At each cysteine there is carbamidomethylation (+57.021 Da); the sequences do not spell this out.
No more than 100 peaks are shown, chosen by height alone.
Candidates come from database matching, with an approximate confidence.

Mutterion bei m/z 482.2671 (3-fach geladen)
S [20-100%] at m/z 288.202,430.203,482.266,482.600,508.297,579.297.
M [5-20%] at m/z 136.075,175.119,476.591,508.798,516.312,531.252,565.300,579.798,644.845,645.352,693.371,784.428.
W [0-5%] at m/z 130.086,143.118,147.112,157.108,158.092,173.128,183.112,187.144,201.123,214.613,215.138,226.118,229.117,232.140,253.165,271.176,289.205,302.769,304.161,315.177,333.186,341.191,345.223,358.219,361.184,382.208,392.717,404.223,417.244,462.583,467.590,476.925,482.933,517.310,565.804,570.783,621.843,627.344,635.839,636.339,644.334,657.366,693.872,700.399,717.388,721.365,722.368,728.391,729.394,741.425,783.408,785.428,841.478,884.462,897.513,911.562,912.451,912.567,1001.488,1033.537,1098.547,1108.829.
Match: RGTDTLREVQ[Deamidated]LR, 0.99
Modifications: deamidation on Q10; Elemental formula: C59H105N21O21; Precursor error: +0.1 ppm; Intensity explained: 80%; Cleavages seen: 10 of 11; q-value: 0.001; Neutral mass: 1443.779 Da; Order taken from the database: G2-T3
Peak assignments: y1-H2O = 157.11 | b3++ = 158.09 | y1 = 175.12 | internal-TL-CO = 187.14 | internal-EV-CO = 201.12 | internal-TL = 215.14 | internal-EV = 229.12 | y2-NH3 = 271.18 | y2 = 288.20 | y2 M+1 = 289.21 | b3 = 315.18 | y6-NH3++ = 392.72 | y3 = 417.24 | b4 = 430.20 | prec-NH3+++ = 476.59 | prec-NH3+++ M+1 = 476.93 | prec+++ = 482.27 | prec+++ M+1 = 482.60 | prec+++ M+2 = 482.93 | y8++ = 508.30 | y8++ M+1 = 508.80 | y4 = 516.31 | b5 = 531.25 | b10-NH3++ = 570.78 | b10++ = 579.30 | b10++ M+1 = 579.80 | y5-H2O = 627.34 | b11++ = 635.84 | b11++ M+1 = 636.34 | b6 = 644.33 | y11++ = 644.85 | y5 = 645.35 | b7-NH3 = 783.41 | y6-NH3 = 784.43 | y6-NH3 M+1 = 785.43 | y7-NH3 = 897.51 | b8-NH3 = 912.45

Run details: This one is from Homo sapiens. Conditions of this sample: material: dental calculus; extract: demineralized, SP3 protein extraction. Cleaved with trypsin. Acquisition was done on Q Exactive.